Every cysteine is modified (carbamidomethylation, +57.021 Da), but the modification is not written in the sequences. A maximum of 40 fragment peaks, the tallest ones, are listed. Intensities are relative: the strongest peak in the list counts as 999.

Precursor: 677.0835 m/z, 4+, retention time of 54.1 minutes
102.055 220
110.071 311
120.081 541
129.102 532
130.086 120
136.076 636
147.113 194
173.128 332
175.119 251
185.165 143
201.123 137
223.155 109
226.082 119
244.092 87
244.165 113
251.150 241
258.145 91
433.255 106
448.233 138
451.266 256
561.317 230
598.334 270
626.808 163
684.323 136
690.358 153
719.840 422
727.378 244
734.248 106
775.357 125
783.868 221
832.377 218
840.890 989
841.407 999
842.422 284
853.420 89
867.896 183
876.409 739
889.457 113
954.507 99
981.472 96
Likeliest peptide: HLTVFENLANQADRDQYELLCR
Confidence: 99%
Lower-ranked matches: none found
Formula: C116H181N35O38S; Mass error: +0.8 ppm; Matched intensity: 74%; Bonds covered: 16 of 21; Precursor neutral mass: 2704.305 Da; Order taken from the database: H1-L2, T3-V4, N7-L8, R14-D15, L20-C21
Fragment matches:
175.119  y1
448.233  y3
561.317  y4
690.358  y5
853.420  y6
981.472  y7
626.808  y9(2+)
684.323  y10(2+)
719.840  y11(2+)
783.868  y12(2+)
840.890  y13(2+)
876.409  y14(2+)
251.150  b2
451.266  b4
598.334  b5
727.378  b6
954.507  b8
775.357  y12-NH3(2+)
832.377  y13-NH3(2+)
867.896  y14-NH3(2+)
433.255  b4-H2O
223.155  a2
173.128  TV-CO internal
201.123  TV internal
226.082  EN-H2O internal
244.092  EN internal
102.055  Imm-E
110.071  Imm-H
120.081  Imm-F
136.076  Imm-Y

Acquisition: For digestion, trypsin was used. Acquisition was done on Q Exactive HF-X.